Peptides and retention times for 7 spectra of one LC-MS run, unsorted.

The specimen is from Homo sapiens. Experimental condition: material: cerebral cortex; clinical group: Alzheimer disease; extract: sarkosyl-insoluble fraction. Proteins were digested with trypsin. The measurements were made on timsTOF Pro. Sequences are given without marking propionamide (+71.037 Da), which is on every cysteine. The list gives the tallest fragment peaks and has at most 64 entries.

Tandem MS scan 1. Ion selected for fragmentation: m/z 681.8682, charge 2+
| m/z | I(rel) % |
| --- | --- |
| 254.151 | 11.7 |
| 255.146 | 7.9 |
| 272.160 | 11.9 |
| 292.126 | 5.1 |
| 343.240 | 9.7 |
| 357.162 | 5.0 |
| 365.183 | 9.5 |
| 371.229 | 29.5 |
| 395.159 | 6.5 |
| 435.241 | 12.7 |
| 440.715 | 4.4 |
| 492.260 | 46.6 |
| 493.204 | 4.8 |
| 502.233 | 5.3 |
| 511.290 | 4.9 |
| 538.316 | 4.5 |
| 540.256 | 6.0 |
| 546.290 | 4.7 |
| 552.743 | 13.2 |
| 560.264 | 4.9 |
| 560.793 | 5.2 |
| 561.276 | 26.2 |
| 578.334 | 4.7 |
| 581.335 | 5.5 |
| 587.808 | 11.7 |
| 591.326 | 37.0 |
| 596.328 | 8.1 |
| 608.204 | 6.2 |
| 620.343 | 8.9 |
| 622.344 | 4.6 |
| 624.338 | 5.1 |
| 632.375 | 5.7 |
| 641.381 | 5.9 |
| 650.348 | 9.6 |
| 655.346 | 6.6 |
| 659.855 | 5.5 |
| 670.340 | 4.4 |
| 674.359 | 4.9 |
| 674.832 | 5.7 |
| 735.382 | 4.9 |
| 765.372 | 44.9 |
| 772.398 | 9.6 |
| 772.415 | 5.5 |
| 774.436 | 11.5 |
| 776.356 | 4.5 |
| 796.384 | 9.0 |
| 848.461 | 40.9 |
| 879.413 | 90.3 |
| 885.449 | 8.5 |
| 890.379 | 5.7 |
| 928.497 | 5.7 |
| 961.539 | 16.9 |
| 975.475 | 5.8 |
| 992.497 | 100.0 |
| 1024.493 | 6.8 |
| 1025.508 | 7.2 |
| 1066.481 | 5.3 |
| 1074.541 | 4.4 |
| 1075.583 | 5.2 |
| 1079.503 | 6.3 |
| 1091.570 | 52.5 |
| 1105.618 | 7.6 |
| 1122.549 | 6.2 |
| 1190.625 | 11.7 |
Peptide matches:
1. ATVVLNCVGPYR, 0.99
Labelled peaks: y3 = 435.241, y4 = 492.260, y5 = 591.326, y6 = 765.372, y7 = 879.413, y8 = 992.497, y9 = 1091.570, y9(2+) = 546.290, y10 = 1190.625, b3 = 272.160, b4 = 371.229, b7 = 772.398, b9 = 928.497, y8-NH3 = 975.475, y9-NH3 = 1074.541, b3-H2O = 254.151, b6-NH3 = 581.335
Elution time: 49.3 minutes

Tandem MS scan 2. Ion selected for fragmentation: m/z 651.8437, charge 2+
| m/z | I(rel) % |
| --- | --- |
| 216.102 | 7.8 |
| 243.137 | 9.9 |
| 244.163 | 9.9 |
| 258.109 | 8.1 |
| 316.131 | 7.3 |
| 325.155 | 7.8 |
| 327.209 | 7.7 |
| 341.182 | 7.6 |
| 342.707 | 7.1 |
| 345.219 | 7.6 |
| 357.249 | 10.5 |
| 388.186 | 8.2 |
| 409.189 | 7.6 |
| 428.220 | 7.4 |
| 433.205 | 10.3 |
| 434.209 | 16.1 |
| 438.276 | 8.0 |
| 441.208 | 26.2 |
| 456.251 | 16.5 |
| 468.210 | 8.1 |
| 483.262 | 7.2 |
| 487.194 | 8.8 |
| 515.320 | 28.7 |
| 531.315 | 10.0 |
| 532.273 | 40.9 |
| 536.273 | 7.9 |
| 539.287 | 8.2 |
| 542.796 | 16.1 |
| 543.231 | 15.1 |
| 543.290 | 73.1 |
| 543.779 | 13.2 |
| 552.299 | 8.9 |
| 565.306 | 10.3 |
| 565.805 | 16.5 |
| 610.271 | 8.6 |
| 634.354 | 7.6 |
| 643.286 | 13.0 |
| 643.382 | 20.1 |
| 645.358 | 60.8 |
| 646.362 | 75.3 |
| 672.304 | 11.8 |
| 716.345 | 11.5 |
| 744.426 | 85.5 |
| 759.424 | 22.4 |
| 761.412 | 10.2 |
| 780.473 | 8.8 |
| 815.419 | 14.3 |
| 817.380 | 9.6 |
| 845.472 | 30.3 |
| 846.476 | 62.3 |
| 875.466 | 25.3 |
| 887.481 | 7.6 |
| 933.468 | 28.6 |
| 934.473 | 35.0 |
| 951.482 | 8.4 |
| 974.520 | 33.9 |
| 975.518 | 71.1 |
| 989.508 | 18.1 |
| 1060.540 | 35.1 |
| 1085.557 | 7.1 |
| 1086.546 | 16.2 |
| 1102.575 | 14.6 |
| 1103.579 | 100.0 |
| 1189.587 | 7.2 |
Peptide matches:
1. LEANMTQSALPK, 0.99
Labelled peaks: y2 = 244.163, y3 = 357.249, y5 = 515.320, y6 = 643.382, y7 = 744.426, y8 = 875.466, y9 = 989.508, y10 = 1060.540, y11 = 1189.587, b2 = 243.137, b4 = 428.220, b6-NH3 = 643.286, internal-TQSA = 388.186
Elution time: 39.1 minutes

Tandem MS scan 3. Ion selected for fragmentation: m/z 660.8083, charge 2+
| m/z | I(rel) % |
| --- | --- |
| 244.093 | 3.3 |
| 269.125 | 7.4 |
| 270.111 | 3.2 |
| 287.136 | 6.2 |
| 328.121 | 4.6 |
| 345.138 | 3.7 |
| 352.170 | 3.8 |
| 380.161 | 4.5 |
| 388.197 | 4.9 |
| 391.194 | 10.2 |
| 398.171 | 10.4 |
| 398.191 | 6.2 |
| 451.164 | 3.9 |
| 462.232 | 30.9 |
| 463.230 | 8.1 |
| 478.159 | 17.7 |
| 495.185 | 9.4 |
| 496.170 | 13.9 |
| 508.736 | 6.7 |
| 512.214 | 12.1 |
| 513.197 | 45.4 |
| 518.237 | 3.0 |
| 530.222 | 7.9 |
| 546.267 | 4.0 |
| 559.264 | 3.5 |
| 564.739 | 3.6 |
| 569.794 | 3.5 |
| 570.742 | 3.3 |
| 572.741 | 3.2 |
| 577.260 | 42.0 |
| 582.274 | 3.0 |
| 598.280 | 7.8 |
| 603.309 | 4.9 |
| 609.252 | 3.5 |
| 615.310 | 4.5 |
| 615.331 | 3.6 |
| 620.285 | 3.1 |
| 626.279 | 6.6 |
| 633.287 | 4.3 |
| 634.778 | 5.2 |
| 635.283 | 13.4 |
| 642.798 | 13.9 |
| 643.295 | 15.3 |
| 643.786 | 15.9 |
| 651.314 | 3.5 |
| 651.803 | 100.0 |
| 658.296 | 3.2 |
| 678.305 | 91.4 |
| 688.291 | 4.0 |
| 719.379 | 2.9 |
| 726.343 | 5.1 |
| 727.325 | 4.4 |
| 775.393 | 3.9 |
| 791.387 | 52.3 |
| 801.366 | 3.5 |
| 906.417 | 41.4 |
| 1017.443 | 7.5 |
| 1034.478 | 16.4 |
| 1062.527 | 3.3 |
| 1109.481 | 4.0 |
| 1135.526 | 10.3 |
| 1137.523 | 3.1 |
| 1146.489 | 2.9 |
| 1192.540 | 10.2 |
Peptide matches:
1. QGTQDITDASER, 0.99
Labelled peaks: y3 = 391.194, y4 = 462.232, y5 = 577.260, y6 = 678.305, y7 = 791.387, y8 = 906.417, y9 = 1034.478, y10 = 1135.526, y11 = 1192.540, b3 = 287.136, b5 = 530.222, b10 = 1017.443, b11 = 1146.489, y9-H2O(2+) = 508.736, y10-H2O(2+) = 559.264, b3-H2O = 269.125, b3-NH3 = 270.111, b4-NH3 = 398.171, b5-H2O = 512.214, b5-NH3 = 513.197, b6-NH3 = 626.279, b7-H2O = 726.343, b7-NH3 = 727.325, precursor-H2O(2+) = 651.803, internal-QD = 244.093, internal-TQD = 345.138
Elution time: 18.5 minutes

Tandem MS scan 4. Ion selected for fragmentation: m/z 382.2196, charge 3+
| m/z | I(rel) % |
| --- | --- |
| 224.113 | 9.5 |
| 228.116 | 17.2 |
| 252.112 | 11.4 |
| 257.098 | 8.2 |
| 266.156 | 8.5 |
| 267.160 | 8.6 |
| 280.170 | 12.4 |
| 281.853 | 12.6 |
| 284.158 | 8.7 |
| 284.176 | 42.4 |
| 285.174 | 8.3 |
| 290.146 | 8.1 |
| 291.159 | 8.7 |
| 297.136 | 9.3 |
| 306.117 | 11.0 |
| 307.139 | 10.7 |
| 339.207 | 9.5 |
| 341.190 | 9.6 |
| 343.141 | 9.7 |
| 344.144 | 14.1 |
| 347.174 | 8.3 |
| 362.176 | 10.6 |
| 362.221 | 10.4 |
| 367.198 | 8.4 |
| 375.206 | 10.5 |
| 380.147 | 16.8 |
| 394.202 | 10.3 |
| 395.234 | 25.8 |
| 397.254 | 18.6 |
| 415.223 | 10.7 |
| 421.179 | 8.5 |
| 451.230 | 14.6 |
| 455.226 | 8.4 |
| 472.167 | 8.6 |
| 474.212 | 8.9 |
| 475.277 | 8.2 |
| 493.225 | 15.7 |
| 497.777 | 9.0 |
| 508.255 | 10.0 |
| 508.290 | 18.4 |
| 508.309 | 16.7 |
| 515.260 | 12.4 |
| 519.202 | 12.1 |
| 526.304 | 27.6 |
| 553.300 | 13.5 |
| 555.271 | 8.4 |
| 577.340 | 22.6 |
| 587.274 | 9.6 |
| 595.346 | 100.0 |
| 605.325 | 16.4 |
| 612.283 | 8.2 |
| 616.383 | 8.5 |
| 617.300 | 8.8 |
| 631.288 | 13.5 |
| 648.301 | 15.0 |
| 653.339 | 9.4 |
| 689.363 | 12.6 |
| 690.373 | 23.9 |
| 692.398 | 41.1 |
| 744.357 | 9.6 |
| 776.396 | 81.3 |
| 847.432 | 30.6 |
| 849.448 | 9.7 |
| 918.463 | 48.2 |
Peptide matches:
1. ILAASYELHK, 0.99
Labelled peaks: y2 = 284.176, y3 = 397.254, y4 = 526.304, y5 = 689.363, y6 = 776.396, y7 = 847.432, y8 = 918.463, y4-H2O = 508.290, y8-NH3(2+) = 451.230, internal-SYE = 380.147
Elution time: 31.3 minutes

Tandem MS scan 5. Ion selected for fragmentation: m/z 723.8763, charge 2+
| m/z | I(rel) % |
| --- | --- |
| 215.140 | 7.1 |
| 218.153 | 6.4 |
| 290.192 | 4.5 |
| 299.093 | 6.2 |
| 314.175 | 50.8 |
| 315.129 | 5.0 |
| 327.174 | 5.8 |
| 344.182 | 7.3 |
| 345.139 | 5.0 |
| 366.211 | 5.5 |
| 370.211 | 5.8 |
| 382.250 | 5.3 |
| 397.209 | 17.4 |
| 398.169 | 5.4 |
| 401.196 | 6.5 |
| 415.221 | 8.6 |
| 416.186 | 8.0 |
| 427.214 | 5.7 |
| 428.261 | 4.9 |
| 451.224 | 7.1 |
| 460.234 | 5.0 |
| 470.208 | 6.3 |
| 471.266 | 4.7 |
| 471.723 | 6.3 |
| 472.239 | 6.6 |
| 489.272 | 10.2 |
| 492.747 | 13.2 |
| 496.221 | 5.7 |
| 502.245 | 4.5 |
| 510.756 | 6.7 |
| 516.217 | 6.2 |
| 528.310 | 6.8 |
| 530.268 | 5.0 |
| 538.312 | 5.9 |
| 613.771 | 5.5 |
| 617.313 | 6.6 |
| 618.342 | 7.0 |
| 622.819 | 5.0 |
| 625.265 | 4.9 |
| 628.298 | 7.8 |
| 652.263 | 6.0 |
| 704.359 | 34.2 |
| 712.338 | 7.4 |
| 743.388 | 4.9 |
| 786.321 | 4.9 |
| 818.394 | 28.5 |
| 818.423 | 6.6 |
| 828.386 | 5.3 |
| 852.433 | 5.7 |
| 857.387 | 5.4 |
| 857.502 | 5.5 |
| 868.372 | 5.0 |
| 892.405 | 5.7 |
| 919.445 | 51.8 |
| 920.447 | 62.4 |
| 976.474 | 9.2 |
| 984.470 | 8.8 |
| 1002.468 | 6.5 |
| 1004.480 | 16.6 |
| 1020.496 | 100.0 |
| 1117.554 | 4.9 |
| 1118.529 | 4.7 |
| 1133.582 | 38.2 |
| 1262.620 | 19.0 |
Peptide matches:
1. AIEITTNSQEAAAK, 0.99
Labelled peaks: y2 = 218.153, y5 = 489.272, y7 = 704.359, y8 = 818.394, y9 = 919.445, y9(2+) = 460.234, y10 = 1020.496, y10(2+) = 510.756, y11 = 1133.582, y12 = 1262.620, b3 = 314.175, b5 = 528.310, b7 = 743.388, y5-H2O = 471.266, y5-NH3 = 472.239, y8-NH3(2+) = 401.196, y9-H2O(2+) = 451.224, y10-H2O = 1002.468, y10-NH3(2+) = 502.245, y12-H2O(2+) = 622.819, internal-IT = 215.140, internal-EIT = 344.182, internal-SQE = 345.139
Elution time: 28.9 minutes

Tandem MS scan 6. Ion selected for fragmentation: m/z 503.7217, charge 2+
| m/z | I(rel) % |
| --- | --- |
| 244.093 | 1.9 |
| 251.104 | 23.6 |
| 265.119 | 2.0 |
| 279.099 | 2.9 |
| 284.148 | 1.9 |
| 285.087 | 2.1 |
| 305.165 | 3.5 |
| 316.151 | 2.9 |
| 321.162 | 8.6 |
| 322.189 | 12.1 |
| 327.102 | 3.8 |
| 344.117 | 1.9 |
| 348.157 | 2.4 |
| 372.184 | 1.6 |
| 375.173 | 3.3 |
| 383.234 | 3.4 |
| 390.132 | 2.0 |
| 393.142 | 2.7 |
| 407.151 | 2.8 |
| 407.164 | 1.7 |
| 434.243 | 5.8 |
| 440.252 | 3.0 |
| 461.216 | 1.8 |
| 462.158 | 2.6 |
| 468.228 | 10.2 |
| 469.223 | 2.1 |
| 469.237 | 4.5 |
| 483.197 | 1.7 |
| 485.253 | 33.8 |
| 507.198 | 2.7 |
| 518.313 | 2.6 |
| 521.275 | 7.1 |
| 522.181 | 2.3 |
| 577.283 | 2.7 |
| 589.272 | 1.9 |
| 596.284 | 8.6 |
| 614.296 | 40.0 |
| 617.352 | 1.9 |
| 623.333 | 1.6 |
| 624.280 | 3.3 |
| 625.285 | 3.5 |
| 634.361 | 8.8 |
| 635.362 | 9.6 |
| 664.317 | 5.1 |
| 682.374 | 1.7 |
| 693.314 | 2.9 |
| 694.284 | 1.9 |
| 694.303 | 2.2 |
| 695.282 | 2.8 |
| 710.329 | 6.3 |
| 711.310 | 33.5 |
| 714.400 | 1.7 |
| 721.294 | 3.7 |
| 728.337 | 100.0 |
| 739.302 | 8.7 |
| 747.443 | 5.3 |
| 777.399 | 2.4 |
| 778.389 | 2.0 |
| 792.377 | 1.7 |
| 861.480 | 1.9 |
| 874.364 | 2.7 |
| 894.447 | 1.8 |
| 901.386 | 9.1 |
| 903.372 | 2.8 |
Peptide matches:
1. DYNEYFR, 0.95
Labelled peaks: y2 = 322.189, y3 = 485.253, y4 = 614.296, y5 = 728.337, b2 = 279.099, b3 = 393.142, b4 = 522.181, y2-NH3 = 305.165, y3-NH3 = 468.228, y4-H2O = 596.284, y5-H2O = 710.329, y5-NH3 = 711.310, a2 = 251.104, internal-NE = 244.093
Elution time: 40.8 minutes

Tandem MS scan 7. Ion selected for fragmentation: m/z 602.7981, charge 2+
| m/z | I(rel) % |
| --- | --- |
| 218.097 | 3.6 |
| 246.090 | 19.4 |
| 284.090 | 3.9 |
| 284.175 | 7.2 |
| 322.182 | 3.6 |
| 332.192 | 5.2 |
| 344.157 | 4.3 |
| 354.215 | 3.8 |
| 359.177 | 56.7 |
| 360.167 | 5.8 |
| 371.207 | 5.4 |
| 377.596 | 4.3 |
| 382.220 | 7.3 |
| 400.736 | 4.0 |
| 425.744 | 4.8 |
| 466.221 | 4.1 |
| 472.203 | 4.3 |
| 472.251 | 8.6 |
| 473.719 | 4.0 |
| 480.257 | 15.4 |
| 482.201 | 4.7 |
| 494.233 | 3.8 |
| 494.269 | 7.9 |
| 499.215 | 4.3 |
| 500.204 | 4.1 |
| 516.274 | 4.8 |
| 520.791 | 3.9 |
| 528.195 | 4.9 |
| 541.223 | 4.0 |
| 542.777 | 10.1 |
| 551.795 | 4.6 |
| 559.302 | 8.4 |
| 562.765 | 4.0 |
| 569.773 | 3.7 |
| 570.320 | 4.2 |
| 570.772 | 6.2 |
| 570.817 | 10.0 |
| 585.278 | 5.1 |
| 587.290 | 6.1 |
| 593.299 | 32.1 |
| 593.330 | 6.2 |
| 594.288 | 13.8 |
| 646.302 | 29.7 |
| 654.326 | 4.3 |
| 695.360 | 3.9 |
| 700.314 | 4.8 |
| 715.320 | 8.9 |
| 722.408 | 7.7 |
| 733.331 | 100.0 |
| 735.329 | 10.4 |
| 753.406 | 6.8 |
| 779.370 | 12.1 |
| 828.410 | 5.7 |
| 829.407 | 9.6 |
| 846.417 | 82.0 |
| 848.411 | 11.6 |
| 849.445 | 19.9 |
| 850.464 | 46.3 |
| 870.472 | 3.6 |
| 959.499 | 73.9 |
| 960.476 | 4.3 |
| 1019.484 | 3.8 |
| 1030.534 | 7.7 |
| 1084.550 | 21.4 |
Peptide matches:
1. CALLSCTSHK, 0.99
Labelled peaks: y2 = 284.175, y3 = 371.207, y5 = 646.302, y7 = 846.417, y8 = 959.499, y8(2+) = 480.257, y9 = 1030.534, b2 = 246.090, b3 = 359.177, b4 = 472.251, b6 = 733.331, y7-H2O = 828.410, b6-H2O = 715.320, a2 = 218.097, precursor-NH3(2+) = 594.288
Elution time: 17.2 minutes